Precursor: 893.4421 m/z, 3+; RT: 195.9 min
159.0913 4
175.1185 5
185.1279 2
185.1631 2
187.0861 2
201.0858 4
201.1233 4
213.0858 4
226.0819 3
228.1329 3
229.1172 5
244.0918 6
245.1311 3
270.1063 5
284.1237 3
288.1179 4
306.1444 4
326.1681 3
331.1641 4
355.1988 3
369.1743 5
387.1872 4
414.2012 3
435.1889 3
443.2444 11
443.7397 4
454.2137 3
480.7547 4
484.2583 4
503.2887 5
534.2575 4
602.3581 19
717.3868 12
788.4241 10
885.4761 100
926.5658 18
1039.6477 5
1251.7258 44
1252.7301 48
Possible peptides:
- AESVMLATWYDGLNELPADVTLNR (90%)
Modifications: none | Calculated monoisotopic mass: 2677.3058 Da | Matched intensity: 56% | Backbone bonds with an ion: 9 of 23 | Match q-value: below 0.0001 | Protein's organism: Pseudomonas aeruginosa | Measured neutral mass: 2677.304 Da
Annotation: 885.4761 = y8, 602.3581 = y5, 717.3868 = y6, 443.2444 = y8(2+), 788.4241 = y7, 244.0918 = internal NE, 175.1185 = y1, 369.1743 = b4-H2O, 503.2887 = y4, 270.1063 = b3-H2O, 288.1179 = b3, 201.0858 = b2, 387.1872 = b4, 159.0913 = immonium W, 201.1233 = internal VT, 284.1237 = internal PAD, 245.1311 = internal ML, 226.0819 = internal NE-H2O, 228.1329 = internal LN, 185.1279 = internal LA
Further peaks fit a co-eluting peptide: VETGFPDLPILEVSLR, charge 2, m/z 892.99; its peaks: 229.1172 = b2, 534.2575 = b5, 926.5658 = y8, 1039.6477 = y9, 1251.7258 = y11

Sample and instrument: organism=Pseudomonas aeruginosa PAO1. Recorded for this sample: material: cells; medium: M9 minimal medium; time: 16 h (mid-log phase). For digestion, trypsin was used. Mass spectrometer used: Q Exactive.